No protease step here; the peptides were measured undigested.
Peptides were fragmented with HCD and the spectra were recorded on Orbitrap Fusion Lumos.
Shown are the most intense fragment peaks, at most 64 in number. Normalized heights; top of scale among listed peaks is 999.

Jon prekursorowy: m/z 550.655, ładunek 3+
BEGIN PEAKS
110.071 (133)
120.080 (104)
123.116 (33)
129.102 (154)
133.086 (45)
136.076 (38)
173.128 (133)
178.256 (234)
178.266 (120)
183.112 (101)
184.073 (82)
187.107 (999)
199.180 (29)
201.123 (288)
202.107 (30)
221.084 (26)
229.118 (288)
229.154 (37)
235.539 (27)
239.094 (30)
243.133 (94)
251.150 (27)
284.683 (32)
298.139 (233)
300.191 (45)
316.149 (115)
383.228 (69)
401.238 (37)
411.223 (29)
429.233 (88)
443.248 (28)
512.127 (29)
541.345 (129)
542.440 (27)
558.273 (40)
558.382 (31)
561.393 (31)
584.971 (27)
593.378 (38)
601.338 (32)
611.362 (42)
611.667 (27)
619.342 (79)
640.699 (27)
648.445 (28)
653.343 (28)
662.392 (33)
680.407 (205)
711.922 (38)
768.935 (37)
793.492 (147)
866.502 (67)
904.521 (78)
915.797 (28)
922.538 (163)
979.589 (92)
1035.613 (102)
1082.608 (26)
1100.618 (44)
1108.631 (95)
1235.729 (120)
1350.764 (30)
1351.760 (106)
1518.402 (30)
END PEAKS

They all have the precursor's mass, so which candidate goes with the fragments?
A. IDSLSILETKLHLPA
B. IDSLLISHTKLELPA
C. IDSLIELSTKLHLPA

The answer is C.

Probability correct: 0.98
Ions assigned:
| m/z | ion |
|---|---|
| 110.071 | immonium H |
| 187.107 | y2 |
| 201.123 | a2 |
| 229.118 | b2 |
| 243.133 | int IE |
| 251.150 | int LH |
| 298.139 | b3-H2O |
| 300.191 | y3 |
| 316.149 | b3 |
| 401.238 | a4 |
| 411.223 | b4-H2O |
| 429.233 | b4 |
| 443.248 | int SLIE |
| 611.362 | y11^2 |
| 653.343 | b6-H2O |
| 768.935 | y14^2 |
| 866.502 | y8 |
| 979.589 | y9 |
| 1082.608 | b10-H2O |
| 1100.618 | b10 |
| 1108.631 | y10 |
| 1350.764 | b12 |